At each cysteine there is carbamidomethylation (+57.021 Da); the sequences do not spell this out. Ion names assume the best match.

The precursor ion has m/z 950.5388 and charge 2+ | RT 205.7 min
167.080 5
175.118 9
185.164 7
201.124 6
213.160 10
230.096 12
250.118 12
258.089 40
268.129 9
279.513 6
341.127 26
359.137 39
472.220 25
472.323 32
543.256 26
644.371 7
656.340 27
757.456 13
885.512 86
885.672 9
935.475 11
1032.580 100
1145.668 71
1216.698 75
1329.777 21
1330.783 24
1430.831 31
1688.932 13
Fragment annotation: y1 (175.118), y4 (472.323), y6 (644.371), y7 (757.456), y9 (885.512), y10 (1032.580), y11 (1145.668), y12 (1216.698), y13 (1329.777), y14 (1430.831), b2 (213.160), a2 (185.164), internal-PC-CO (230.096), internal-PC (258.089), internal-PCT-H2O (341.127), internal-PCT (359.137), internal-LPCT (472.220), internal-PCTLA (543.256), internal-PCTLAL (656.340), y13 13C (1330.783)
Best hit: VLPCTLALFGALGDLALR
Confidence: near certain
Chemical formula: C87H146N22O23S
Precursor mass error: -1.1 ppm
Bond coverage: 11 of 17
Neutral mass: 1899.063 Da
Order taken from the database: V1-L2, P3-C4, G10-A11, G13-D14, L15-L17

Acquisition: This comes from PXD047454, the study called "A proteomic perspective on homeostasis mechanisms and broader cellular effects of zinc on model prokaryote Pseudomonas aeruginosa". Derived from Pseudomonas aeruginosa PAO1. Proteomic study of how zinc availability affects Pseudomonas aeruginosa, comparing cultures grown in M9 minimal medium with or without 14.2 µM added Zn2+. Strain MPAO1 and a cntM knockout unable to make the zinc-complexing metabolite pseudopaline were used, with biological triplicates analysed by both DDA and DIA. Recorded for this sample: material: cells; medium: M9 minimal medium; time: 16 h (mid-log phase). Digestion protease: trypsin. Instrument = Q Exactive.